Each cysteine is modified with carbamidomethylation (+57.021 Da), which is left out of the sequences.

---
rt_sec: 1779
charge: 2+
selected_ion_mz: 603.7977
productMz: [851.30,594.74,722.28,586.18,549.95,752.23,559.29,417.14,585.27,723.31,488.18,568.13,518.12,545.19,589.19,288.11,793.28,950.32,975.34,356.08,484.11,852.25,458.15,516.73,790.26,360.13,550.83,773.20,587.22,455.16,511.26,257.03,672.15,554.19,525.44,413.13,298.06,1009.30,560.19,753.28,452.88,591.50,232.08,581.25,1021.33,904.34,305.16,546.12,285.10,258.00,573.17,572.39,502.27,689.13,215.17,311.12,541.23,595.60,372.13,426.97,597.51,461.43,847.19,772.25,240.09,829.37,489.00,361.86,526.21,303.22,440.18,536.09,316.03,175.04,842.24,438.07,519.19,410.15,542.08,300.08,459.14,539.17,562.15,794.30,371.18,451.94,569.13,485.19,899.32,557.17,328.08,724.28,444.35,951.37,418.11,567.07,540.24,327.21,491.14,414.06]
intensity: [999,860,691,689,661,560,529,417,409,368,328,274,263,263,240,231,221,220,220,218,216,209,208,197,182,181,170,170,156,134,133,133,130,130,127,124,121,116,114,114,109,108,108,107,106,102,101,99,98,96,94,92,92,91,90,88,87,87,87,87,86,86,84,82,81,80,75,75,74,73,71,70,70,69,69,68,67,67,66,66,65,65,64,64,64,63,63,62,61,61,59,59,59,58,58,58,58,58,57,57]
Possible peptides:
  ANAVVM[Dioxidation]ATGGAGR 0.90
Precursor mass error: -1.2 ppm
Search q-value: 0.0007
Taxon: Escherichia coli
Neutral mass: 1205.581 Da
Residues whose order the peaks leave open: none
Peak assignments: {"y1": 175.04, "y2": 232.08, "y3": 303.22, "y4": 360.13, "y5": 417.14, "y6": 518.12, "y7": 589.19, "y8": 752.23, "y9": 851.30, "y10": 950.32, "y11": 1021.33, "y11++": 511.26, "y12++": 568.13, "b3": 257.03, "b4": 356.08, "b5": 455.16, "b7": 689.13, "b8": 790.26, "b10": 904.34, "b11": 975.34, "y3-H2O": 285.10, "b3-NH3": 240.09, "b5-NH3": 438.07, "b8-H2O": 772.25, "b9-H2O": 829.37, "a4": 328.08, "p-H2O++": 594.74, "y5 isotope": 418.11, "y6 isotope": 519.19, "y8 isotope": 753.28, "y9 isotope": 852.25, "y10 isotope": 951.37}

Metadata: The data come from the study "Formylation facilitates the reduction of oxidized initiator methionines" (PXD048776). In terms of species, the sample is from Escherichia coli. The sample: method: C18 nanoLC, Orbitrap Fusion Lumos, positive mode, DDA CID. Peptides were produced with trypsin as the protease. Fragmentation mode: CID. The fragment scans are low resolution (about ±0.5 m/z).